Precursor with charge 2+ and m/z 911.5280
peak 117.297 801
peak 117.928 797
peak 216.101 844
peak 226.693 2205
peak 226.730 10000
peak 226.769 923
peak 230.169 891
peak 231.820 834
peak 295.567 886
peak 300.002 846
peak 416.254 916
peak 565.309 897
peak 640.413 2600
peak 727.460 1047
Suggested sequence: [+229.1629]-WVVLPGWDPVVAVR 60%
Assigned peaks:
peak 117.297 801 [?]
peak 117.928 797 [?]
peak 216.101 844 [?]
peak 226.693 2205 [?]
peak 226.730 10000 [?]
peak 226.769 923 [?]
peak 230.169 891 [cleaved tag]
peak 231.820 834 [?]
peak 295.567 886 [?]
peak 300.002 846 [?]
peak 416.254 916 [b1]
peak 565.309 897 [?]
peak 640.413 2600 [y6]
peak 727.460 1047 [b4]

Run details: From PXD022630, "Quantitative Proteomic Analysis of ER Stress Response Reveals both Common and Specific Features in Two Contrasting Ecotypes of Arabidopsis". Taxonomy: Arabidopsis thaliana. Sample conditions: material: whole seedlings. Peptides were generated by digestion with trypsin. How were the spectra acquired? On Q Exactive, using HCD.